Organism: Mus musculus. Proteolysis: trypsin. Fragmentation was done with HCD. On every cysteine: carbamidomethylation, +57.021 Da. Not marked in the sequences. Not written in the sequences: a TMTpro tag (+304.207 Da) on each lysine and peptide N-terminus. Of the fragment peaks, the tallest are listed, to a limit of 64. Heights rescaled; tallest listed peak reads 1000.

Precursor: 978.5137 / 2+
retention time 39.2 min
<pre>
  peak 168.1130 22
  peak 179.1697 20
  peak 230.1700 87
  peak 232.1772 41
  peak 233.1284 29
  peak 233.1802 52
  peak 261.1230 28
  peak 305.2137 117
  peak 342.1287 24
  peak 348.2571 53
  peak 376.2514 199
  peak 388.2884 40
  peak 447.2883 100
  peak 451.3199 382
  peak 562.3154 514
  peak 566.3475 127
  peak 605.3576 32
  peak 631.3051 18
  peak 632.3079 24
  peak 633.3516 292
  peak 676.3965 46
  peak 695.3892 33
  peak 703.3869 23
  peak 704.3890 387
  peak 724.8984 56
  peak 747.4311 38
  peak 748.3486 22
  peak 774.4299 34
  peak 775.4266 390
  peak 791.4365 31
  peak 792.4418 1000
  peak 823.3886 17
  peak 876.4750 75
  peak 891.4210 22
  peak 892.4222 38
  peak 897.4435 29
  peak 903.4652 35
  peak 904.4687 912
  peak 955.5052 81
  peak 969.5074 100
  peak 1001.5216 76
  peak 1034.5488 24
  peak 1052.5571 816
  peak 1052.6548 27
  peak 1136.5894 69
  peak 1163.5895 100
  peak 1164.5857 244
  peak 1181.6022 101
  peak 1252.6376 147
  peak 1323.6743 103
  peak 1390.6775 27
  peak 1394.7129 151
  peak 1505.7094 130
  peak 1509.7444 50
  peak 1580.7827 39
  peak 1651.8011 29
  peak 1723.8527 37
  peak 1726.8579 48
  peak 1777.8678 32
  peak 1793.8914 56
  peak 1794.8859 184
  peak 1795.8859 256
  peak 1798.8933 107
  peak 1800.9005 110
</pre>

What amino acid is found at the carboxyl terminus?
Lysine, written K.

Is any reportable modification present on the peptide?
None to report.

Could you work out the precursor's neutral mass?
1955.013 Da, found by subtracting 1.00728 from the m/z and multiplying the difference by 2.

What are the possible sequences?
AADAAAEPYPEDK (99%)

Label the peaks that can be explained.
m/z 451.32: y1
m/z 566.35: y2
m/z 695.39: y3
m/z 792.44: y4
m/z 955.51: y5
m/z 1052.56: y6
m/z 1181.60: y7
m/z 1252.64: y8
m/z 1323.67: y9
m/z 1394.71: y10
m/z 1509.74: y11
m/z 1580.78: y12
m/z 376.25: b1
m/z 447.29: b2
m/z 562.32: b3
m/z 633.35: b4
m/z 704.39: b5
m/z 775.43: b6
m/z 904.47: b7
m/z 1001.52: b8
m/z 1164.59: b9
m/z 1390.68: b11
m/z 1505.71: b12
m/z 774.43: y4-H2O
m/z 1034.55: y6-H2O
m/z 1163.59: y7-H2O
m/z 348.26: a1
m/z 605.36: a4
m/z 676.40: a5
m/z 747.43: a6
m/z 876.48: a7
m/z 1136.59: a9
m/z 969.51: prec-H2O^2+
m/z 233.13: internal-PY-CO
m/z 261.12: internal-PY
m/z 342.13: internal-PED
m/z 305.21: intact tag

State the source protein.
Calcium uptake protein 1, mitochondrial (Micu1, Q8VCX5), residues 89 to 101.

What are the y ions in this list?
y1, y2, y3, y4, y5, y6, y7, y8, y9, y10, y11 and y12.

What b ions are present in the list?
b1, b2, b3, b4, b5, b6, b7, b8, b9, b11 and b12.

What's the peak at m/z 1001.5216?
Peak m/z 1001.5216 -> b8: the first 8 residues (AADAAAEP), charge 1+.